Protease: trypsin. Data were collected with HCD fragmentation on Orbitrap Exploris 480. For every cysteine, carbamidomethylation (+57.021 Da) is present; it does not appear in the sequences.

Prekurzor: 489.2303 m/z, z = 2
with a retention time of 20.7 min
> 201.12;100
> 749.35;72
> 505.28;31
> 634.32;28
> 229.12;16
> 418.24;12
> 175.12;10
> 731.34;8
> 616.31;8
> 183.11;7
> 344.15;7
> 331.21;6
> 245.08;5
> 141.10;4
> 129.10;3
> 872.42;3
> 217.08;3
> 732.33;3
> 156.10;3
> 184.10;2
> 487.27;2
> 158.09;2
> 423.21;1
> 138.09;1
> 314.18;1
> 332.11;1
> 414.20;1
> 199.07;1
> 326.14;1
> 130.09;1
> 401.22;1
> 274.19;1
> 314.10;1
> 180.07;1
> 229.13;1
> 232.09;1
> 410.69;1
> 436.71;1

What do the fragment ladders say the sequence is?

Precursor at m/z 489.2303 and 2+, hence neutral mass 976.446 Da.

y ladder, read from the C-terminal end, beginning with water plus a proton (19.018):
y1 175.12: +156.10 = R
y2 274.19: +99.07 = V
y3 331.21: +57.02 = G
y4 418.24: +87.03 = S
y5 505.28: +87.04 = S
y6 634.32: +129.04 = E
y7 749.35: +115.03 = D
Final y -> MH+: 228.10 = a gap that fits D + L/I, or E + V, or M + P, or N + N (order open)

The b series goes from the N-terminus, and its starting value is a proton (1.007):
b2 229.12: +228.11 = a gap that fits D + L/I, or E + V, or M + P (order open)
b3 344.15: +115.03 = D

What the steps support is [228.11]DESSGVR; they leave the rest open.

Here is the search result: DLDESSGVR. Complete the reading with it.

Gap 228.11 -> DL (228.111)
The whole peptide comes to 976.446 Da, against 976.446 measured.

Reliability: 0.99
Peak assignments:
175.12 → y1
274.19 → y2
331.21 → y3
418.24 → y4
505.28 → y5
634.32 → y6
749.35 → y7
229.12 → b2
344.15 → b3
158.09 → y1-NH3
314.18 → y3-NH3
401.22 → y4-NH3
487.27 → y5-H2O
616.31 → y6-H2O
731.34 → y7-H2O
423.21 → y8-NH3^2
326.14 → b3-H2O
201.12 → a2
199.07 → ES-H2O internal
217.08 → ES internal
232.09 → SSG internal
245.08 → DE internal
314.10 → DES-H2O internal
332.11 → DES internal